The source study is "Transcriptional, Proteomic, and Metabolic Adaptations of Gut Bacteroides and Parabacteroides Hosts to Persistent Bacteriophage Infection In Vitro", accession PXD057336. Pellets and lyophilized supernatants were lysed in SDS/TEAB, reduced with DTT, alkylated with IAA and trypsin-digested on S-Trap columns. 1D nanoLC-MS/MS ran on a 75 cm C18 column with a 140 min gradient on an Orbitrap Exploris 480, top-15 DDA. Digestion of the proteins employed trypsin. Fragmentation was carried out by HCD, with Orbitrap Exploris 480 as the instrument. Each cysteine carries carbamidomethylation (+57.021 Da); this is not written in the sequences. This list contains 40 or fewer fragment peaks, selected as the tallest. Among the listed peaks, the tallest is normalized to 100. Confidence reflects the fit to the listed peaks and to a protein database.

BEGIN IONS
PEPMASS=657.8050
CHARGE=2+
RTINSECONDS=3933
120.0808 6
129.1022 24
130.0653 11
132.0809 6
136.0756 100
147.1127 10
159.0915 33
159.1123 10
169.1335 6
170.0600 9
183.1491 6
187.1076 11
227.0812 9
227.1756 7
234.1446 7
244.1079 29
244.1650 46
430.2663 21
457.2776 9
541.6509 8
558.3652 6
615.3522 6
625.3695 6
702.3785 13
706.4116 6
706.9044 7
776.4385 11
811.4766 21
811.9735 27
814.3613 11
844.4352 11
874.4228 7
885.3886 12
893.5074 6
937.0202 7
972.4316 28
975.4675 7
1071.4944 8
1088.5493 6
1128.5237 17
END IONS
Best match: WGVSAYEYDPK - secure
Mods: none; Calculated mass: 1313.5928 Da; Mass error: +2.0 ppm; Share of listed intensity explained: 58%; Neutral mass: 1313.595 Da; Residues whose order the peaks leave open: Y6-D9
What each peak is:
mz,ion
147.1127,y1 +K
244.1650,y2 +P
814.3613,y6
885.3886,y7 +A
972.4316,y8 +S
1071.4944,y9 +V
1128.5237,y10 +G
244.1079,b2 +WG
129.1022,y1-18
159.1123,int(VS-28)
187.1076,int(VS)
136.0756,imm Y
159.0915,imm W